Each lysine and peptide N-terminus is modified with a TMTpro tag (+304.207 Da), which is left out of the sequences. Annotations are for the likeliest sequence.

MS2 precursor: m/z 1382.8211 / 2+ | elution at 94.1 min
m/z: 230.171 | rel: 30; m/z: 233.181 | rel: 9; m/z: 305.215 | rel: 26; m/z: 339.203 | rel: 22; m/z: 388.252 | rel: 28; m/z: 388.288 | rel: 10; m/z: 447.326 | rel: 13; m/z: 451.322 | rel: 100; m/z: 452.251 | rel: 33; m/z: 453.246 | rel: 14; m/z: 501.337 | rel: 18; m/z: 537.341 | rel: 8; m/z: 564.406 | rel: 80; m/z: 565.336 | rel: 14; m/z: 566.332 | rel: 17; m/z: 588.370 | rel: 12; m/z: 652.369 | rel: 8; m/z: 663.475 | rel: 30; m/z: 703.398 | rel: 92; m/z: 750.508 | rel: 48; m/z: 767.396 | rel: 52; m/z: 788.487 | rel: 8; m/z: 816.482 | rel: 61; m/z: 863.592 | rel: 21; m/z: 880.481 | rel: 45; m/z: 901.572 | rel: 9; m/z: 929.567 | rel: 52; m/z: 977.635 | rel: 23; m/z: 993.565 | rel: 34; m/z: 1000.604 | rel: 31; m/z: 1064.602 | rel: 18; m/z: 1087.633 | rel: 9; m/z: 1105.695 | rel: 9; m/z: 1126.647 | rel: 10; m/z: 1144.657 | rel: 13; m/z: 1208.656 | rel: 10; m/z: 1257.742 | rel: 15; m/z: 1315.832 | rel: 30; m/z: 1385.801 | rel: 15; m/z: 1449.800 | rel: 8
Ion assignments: y1 = 451.322, y2 = 564.406, y3 = 663.475, y4 = 750.508, y5 = 863.592, y6 = 977.635, y7 = 1105.695, y9 = 1315.832, b1 = 452.251, b2 = 565.336, b3 = 652.369, b4 = 767.396, b5 = 880.481, b6 = 993.565, b7 = 1064.602, b9 = 1208.656, b11 = 1449.800, b2-CH4SO = 501.337, b3-CH4SO = 588.370, b4-CH4SO = 703.398, b5-CH4SO = 816.482, b6-CH4SO = 929.567, b7-CH4SO = 1000.604, b8-CH4SO = 1087.633, b9-CH4SO = 1144.657, b10-CH4SO = 1257.742, b11-CH4SO = 1385.801, a2 = 537.341, internal IQP = 339.203, internal PLQN = 453.246, internal PLQNL = 566.332, whole tag = 305.215
Hits:
  M[+15.9949]ISDLIASGIQPLQNLSVLK | high
Elemental formula: C111[13C]14H216N26[15N]4O36S | Calculated mass: 2763.6065 Da | Matched intensity: 89% | Protein match: Maleylacetoacetate isomerase (Gstz1, Q9WVL0) | Residues: 101-120

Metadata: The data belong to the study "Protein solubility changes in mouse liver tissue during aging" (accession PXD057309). The sample derives from Mus musculus. Recorded for this sample: run type: fraction series; material: liver; fraction: 22. Digest: trypsin. The mass spectrometer used was Orbitrap Exploris 480, with HCD as the fragmentation method.